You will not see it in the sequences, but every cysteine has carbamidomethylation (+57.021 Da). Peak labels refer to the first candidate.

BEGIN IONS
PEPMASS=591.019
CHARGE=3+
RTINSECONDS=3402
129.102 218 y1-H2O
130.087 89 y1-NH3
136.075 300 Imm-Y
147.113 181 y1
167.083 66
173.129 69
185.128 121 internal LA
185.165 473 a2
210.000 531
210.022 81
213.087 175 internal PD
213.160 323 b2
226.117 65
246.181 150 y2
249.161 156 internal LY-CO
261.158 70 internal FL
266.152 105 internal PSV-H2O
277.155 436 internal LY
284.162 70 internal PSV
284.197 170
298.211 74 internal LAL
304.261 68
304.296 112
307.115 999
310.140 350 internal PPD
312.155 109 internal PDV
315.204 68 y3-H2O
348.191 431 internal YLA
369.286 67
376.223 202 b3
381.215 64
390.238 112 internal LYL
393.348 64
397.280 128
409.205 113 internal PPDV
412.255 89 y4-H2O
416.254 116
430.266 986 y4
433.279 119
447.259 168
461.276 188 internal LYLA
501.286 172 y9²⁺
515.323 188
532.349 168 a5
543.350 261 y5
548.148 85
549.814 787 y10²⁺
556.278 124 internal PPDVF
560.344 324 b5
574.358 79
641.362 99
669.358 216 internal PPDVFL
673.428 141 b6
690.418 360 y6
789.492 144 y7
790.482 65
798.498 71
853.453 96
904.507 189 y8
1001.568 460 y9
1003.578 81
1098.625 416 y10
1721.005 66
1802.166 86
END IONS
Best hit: VLYLALPPDVFLPSVK - 98%
Molecular formula: C88H139N17O21; Calculated monoisotopic mass: 1770.0331 Da; Intensity explained: 71%; Order taken from the database: V1-L2, L4-A5, P13-S14

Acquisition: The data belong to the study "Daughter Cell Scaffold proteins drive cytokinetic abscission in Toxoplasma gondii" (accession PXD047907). Organism: Toxoplasma gondii GT1. Conditions of this sample: material: tachyzoites. enzyme=trypsin. Measured on Q Exactive.